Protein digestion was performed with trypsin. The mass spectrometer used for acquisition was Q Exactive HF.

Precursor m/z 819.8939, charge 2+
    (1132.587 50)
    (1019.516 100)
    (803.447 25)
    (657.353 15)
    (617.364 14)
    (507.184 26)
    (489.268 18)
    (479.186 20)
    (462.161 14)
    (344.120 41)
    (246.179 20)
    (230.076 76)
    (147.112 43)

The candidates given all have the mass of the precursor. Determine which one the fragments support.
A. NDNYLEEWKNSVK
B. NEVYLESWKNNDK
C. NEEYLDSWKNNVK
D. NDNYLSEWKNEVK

Pick D, NDNYLSEWKNEVK. Ion matches (b and y): 7 for A, 1 for B, 2 for C and 10 for D.

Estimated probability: 99%
Peak assignments: 147.112 (y1), 246.179 (y2), 489.268 (y4), 617.364 (y5), 803.447 (y6), 1019.516 (y8), 1132.587 (y9), 230.076 (b2), 344.120 (b3), 507.184 (b4), 479.186 (a4)